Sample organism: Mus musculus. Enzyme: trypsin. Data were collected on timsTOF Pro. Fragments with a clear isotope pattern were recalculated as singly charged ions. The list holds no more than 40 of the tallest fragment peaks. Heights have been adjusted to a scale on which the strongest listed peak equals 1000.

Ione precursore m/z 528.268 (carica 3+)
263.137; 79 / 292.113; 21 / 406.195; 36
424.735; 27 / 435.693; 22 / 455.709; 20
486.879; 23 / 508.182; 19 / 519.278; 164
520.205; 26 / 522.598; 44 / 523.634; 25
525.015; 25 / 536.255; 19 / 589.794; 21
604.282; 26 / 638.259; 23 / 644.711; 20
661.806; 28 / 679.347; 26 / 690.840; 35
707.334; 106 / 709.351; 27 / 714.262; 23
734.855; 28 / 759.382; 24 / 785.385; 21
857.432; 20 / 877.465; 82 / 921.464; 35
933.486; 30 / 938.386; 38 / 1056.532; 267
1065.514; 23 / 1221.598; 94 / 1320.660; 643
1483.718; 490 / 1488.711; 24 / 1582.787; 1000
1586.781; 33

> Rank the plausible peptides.
1. VYVHYK[+86.0368]GMLSDGK | 0.90

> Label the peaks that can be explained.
{"406.195": "y4", "519.278": "y5", "707.334": "y7", "921.464": "y8", "1221.598": "y10", "1320.660": "y11", "1483.718": "y12", "263.137": "b2", "933.486": "b7", "522.598": "parent-NH3^3", "1582.787": "parent"}

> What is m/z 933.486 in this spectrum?
The ion observed at m/z 933.486 is b7. It represents the first 7 residues (VYVHYKG), charge 1+.

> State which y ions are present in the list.
y4, y5, y7, y8, y10, y11 and y12.

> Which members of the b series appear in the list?
b2 and b7.

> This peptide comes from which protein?
Peptidyl-prolyl cis-trans isomerase FKBP5 (Fkbp5, Q64378), residues 53 to 65.